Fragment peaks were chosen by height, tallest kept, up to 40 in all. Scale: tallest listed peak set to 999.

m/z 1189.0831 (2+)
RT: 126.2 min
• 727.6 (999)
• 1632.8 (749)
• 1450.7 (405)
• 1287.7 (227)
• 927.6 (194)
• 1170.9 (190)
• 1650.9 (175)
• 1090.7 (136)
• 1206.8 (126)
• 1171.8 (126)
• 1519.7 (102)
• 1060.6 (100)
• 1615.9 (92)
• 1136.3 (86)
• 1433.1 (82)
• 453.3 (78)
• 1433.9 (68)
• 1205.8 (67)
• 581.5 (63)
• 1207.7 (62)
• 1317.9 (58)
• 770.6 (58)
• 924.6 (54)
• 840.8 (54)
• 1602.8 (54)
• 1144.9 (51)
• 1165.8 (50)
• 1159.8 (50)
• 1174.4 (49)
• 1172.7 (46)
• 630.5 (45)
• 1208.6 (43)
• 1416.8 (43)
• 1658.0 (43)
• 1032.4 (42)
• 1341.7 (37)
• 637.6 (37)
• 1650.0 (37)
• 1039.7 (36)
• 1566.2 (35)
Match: [+57.0215]-AVIEC[+57.0215]EDADNLYSIPLELQK (confidence 35%)
Observed mass: 2376.152 Da
Assignments: 727.6 y6, 840.8 y7, 1090.7 y9, 1317.9 y11, 1433.1 y12, 1060.6 b9, 1287.7 b11, 1450.7 b12, 1650.9 b14, 453.3 b4-NH3, 1519.7 b13-H2O, 1632.8 b14-H2O, 1032.4 a9, 927.6 y8 or b8-H2O

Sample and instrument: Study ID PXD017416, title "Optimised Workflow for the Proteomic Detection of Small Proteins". The sample was taken from Bacillus subtilis subsp. subtilis str. 168. The proteins underwent trypsin digestion. Frag. method: CID. Fragment masses are of low resolution, good to about 0.5 m/z.